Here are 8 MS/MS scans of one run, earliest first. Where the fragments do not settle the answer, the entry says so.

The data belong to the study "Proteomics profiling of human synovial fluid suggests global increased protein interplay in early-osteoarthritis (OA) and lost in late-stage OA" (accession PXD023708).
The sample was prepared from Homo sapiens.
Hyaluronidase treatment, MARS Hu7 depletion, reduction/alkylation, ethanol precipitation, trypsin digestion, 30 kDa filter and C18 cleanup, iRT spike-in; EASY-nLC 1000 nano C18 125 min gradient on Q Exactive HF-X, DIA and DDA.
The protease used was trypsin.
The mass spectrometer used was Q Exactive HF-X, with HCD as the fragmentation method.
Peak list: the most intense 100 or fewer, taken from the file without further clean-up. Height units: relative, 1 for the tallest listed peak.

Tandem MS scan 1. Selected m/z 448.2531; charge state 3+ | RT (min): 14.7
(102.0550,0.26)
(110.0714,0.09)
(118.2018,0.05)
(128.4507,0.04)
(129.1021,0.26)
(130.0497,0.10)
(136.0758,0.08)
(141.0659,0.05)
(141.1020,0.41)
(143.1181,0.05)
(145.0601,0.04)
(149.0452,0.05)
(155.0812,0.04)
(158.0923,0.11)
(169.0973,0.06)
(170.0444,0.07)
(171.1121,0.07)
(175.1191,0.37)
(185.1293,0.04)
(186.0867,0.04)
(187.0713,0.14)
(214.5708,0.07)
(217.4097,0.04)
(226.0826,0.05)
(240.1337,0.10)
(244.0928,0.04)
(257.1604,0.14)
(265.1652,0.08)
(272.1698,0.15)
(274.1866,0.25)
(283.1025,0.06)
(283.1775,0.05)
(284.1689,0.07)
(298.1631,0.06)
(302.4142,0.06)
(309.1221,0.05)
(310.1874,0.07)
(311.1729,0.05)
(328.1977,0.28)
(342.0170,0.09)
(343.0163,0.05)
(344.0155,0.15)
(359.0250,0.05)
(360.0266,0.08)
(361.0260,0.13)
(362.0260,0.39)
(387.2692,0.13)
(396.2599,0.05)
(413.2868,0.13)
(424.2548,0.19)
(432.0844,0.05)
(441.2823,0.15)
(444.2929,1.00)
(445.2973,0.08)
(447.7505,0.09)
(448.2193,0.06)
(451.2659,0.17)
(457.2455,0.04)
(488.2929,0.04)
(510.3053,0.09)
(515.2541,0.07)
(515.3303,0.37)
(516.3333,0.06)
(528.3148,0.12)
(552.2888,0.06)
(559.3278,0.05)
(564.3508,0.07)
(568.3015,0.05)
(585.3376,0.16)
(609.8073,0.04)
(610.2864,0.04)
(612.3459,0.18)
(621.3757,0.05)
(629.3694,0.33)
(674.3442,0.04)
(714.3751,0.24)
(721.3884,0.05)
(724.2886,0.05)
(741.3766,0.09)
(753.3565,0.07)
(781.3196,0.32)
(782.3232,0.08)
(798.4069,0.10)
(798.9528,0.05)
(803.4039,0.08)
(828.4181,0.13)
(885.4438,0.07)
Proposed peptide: K(cam)AAISGENAGLVR
ID confidence: 45%
Alternative assignments: (cam)-KAAISGENAGLVR, 30%
Peak identities, assuming the first: y1 (175.1191), y2 (274.1866), y3 (387.2692), y4 (444.2929), y5 (515.3303), y6 (629.3694), b2 (257.1604), b3 (328.1977), b4 (441.2823), b5 (528.3148), b6 (585.3376), b7 (714.3751), b8 (828.4181), y1-17 (158.0923), y6-17 (612.3459), y8-17 (798.4069), y9-17 (885.4438), b2-17 (240.1337), b3-18 (310.1874), b3-17 (311.1729), b4-17 (424.2548), b5-18 (510.3053), b6-17 (568.3015), b6-18^2 (284.1689), a4 (413.2868), internal-GL-28 (143.1181), internal-SG (145.0601), internal-GL (171.1121), internal-AI (185.1293), internal-NA (186.0867), internal-GE (187.0713), internal-EN-18 (226.0826), internal-EN (244.0928), imm. E (102.0550), y4+i (445.2973), y5+i (516.3333)

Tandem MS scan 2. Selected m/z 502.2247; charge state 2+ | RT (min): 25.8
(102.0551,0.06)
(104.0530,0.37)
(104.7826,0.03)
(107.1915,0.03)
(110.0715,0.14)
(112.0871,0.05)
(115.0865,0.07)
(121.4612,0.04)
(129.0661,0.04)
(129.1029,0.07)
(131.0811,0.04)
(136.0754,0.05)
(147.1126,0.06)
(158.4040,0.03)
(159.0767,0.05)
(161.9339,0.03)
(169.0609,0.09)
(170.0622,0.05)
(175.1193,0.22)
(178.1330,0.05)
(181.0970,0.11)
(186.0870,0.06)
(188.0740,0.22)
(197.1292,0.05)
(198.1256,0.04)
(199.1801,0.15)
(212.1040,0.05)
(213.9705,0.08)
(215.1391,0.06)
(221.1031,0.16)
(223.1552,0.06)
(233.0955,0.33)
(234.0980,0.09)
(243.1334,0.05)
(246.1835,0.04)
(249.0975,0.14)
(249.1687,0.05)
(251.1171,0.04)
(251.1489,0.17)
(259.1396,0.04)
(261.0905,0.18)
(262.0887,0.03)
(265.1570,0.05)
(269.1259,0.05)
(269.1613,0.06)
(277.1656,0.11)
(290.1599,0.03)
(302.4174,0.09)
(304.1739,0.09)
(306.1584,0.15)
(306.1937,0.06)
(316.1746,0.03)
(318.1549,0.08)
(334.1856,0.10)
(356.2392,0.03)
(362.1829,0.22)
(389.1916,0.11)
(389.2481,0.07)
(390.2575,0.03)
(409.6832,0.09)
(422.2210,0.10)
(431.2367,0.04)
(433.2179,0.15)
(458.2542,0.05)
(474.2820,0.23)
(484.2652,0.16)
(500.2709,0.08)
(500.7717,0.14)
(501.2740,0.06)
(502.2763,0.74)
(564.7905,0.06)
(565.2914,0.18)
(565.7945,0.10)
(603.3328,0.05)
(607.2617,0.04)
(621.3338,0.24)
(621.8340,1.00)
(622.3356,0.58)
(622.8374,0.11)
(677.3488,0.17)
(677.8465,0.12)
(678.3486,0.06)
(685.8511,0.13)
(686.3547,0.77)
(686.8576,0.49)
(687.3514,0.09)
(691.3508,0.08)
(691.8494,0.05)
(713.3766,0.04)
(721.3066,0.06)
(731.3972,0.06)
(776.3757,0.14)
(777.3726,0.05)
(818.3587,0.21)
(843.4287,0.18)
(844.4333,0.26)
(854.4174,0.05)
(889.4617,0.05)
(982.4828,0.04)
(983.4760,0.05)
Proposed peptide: GQPNWDMR
ID confidence: 70%
Peak identities: y1 (175.1193), y2 (306.1584), y4 (607.2617), y5 (721.3066), y6 (818.3587), y6^2 (409.6832), b2 (186.0870), b2-17 (169.0609), imm. M (104.0530), imm. R-17 (112.0871)

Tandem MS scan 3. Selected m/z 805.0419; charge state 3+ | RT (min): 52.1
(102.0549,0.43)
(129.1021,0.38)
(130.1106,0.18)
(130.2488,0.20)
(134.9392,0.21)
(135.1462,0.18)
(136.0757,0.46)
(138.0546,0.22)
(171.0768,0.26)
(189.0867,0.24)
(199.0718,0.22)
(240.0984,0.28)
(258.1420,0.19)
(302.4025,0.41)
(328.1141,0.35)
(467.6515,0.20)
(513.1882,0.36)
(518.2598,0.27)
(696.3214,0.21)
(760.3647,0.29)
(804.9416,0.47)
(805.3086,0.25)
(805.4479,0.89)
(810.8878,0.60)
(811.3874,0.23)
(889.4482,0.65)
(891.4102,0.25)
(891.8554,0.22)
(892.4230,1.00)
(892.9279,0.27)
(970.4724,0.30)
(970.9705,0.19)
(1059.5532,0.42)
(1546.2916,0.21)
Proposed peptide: ESEQGVYTC(cam)TAQGIWK(cam)NEQK
ID confidence: 40%
Peak identities: y4 (518.2598), y6 (889.4482), y8 (1059.5532), y12^2 (760.3647), y13^2 (810.8878), y14^2 (892.4230), y16^2 (970.4724), y1-18 (129.1021), y2-17 (258.1420), b2-18 (199.0718), b3-18 (328.1141), b5-18 (513.1882), a1 (102.0549), a2 (189.0867), imm. Y (136.0757), y13^2+i (811.3874), y14^2+i (892.9279), y16^2+i (970.9705)

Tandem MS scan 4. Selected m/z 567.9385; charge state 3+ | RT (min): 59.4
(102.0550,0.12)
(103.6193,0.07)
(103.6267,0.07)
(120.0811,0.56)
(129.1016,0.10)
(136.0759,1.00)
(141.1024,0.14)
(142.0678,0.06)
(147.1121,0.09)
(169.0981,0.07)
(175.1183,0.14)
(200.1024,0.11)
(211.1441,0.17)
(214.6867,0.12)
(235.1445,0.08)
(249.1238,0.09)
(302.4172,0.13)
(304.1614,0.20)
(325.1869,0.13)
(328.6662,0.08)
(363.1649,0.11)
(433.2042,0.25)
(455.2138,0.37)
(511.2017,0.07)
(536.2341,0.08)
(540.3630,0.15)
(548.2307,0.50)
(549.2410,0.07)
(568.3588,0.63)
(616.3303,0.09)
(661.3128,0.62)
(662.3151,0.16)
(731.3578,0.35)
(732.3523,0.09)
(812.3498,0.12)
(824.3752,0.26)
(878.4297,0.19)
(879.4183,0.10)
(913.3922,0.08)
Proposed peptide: K(cam)TSLEDFYLDEER
ID confidence: 50%
Alternative assignments: KTSLE(cam)DFYLDEER, 15%; (cam)-KTSLEDFYLDEER, 10%
Peak identities, assuming the first: y1 (175.1183), y2 (304.1614), y3 (433.2042), y4 (548.2307), y5 (661.3128), y6 (824.3752), b5 (616.3303), b6 (731.3578), b7 (878.4297), b4-18^2 (235.1445), imm. E (102.0550), imm. F (120.0811), imm. Y (136.0759), y5+i (662.3151)

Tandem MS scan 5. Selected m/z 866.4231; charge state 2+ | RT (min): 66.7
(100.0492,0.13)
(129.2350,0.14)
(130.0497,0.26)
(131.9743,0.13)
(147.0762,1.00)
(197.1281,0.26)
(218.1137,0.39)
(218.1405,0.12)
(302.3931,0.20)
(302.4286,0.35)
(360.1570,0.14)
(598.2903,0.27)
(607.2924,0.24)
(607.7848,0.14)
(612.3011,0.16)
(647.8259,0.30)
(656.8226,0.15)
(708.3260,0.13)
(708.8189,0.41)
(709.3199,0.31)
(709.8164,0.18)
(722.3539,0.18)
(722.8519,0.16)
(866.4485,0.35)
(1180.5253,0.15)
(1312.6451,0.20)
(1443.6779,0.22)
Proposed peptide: VPFDAATLHTSTAMAAQ
ID confidence: 90%
Calculated monoisotopic mass: 1730.8298 Da | Share of listed intensity explained: 51%
Peak identities: y1 (147.0762), y2 (218.1137), b2 (197.1281), b13 (1312.6451), b13^2 (656.8226), b14 (1443.6779), b14^2 (722.3539), y1-17 (130.0497), b12-18^2 (612.3011), b13-18^2 (647.8259), internal-PFD (360.1570), b14^2+i (722.8519)

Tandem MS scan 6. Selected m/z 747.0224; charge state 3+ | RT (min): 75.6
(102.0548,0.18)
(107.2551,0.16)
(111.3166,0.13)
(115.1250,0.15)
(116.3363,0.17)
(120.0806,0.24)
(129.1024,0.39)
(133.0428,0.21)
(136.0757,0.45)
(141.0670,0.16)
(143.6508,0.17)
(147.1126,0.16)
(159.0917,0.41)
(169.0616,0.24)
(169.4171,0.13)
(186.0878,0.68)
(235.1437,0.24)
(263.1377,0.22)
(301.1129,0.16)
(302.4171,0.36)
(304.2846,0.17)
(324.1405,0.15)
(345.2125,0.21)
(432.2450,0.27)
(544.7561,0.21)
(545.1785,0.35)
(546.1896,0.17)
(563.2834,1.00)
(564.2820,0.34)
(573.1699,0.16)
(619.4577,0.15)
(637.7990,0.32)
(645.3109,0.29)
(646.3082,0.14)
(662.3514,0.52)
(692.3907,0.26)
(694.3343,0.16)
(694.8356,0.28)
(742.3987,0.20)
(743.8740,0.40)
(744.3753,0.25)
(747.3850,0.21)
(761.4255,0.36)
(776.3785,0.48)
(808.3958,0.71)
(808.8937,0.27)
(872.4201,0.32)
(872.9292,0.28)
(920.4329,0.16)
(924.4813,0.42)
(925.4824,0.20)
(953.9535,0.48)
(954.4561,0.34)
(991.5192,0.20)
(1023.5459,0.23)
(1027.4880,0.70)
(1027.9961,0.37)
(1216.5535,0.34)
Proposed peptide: GQFYQEVLWGSPAASDDGRR
ID confidence: 90%
Calculated monoisotopic mass: 2238.0454 Da | Share of listed intensity explained: 43%
Peak identities: y11^2 (544.7561), y12^2 (637.7990), y13^2 (694.3343), y14^2 (743.8740), y15^2 (808.3958), y16^2 (872.4201), y17^2 (953.9535), y18^2 (1027.4880), b2 (186.0878), b2-17 (169.0616), imm. E (102.0548), imm. F (120.0806), imm. Y (136.0757), imm. W (159.0917), y13^2+i (694.8356), y14^2+i (744.3753), y15^2+i (808.8937), y16^2+i (872.9292), y17^2+i (954.4561), y18^2+i (1027.9961)

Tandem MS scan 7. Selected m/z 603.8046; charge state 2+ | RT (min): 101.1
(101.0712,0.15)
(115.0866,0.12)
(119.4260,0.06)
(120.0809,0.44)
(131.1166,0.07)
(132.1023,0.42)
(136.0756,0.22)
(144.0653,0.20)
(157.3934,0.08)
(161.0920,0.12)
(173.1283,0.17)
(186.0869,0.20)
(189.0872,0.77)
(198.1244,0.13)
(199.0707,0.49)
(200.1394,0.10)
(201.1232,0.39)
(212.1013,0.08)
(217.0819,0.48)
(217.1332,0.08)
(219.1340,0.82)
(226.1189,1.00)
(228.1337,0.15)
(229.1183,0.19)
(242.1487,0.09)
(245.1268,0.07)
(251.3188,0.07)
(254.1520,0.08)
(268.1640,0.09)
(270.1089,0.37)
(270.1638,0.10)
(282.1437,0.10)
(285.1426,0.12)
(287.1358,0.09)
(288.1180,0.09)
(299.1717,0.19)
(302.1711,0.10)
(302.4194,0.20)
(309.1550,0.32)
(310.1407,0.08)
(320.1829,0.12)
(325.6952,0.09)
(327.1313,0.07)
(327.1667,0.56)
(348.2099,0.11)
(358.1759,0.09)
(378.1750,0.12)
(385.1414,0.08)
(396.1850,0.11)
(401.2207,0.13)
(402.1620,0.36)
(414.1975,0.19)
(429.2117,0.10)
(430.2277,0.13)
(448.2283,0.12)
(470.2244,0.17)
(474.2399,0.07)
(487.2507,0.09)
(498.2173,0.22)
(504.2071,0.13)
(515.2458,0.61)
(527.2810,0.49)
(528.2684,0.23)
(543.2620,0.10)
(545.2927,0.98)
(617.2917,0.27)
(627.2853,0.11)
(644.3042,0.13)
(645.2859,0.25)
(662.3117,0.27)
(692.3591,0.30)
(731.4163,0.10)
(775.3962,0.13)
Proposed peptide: DTANLFPQTSL
ID confidence: 99%
Calculated monoisotopic mass: 1205.5928 Da | Share of listed intensity explained: 73%
Peak identities: y1 (132.1023), y2 (219.1340), y3 (320.1829), y5 (545.2927), y6 (692.3591), b2 (217.0819), b3 (288.1180), b4 (402.1620), b5 (515.2458), b6 (662.3117), y2-18 (201.1232), y3-18 (302.1711), y4-18 (430.2277), y5-18 (527.2810), y5-17 (528.2684), b2-18 (199.0707), b3-18 (270.1089), b5-17 (498.2173), b6-18 (644.3042), b6-17 (645.2859), a2 (189.0872), a5 (487.2507), internal-AN (186.0869), internal-PQ-28 (198.1244), internal-NL-28 (200.1394), internal-FP-28 (217.1332), internal-PQ (226.1189), internal-NL (228.1337), internal-FP (245.1268), internal-TAN (287.1358), internal-ANL (299.1717), internal-PQT-18 (309.1550), internal-PQT (327.1667), internal-PQTS (414.1975), imm. Q (101.0712), imm. F (120.0809)

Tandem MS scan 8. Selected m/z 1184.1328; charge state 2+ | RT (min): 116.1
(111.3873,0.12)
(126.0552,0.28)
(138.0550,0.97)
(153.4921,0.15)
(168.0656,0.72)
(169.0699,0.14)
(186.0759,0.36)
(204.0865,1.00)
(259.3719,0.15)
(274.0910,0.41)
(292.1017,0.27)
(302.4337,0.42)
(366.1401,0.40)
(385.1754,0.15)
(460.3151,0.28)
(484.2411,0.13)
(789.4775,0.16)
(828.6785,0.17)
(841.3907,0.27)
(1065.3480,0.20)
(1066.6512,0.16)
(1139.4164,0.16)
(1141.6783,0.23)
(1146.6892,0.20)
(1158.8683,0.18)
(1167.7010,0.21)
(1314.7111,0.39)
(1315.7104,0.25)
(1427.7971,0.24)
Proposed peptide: VPTADLEDVLPLAEDITN(deam)ILSK
ID confidence: 90%
Calculated monoisotopic mass: 2366.2468 Da | Share of listed intensity explained: 20%
Peak identities: y4 (460.3151), y7 (789.4775), y12 (1314.7111), y13 (1427.7971), b5 (484.2411), b8 (841.3907), y12+i (1315.7104)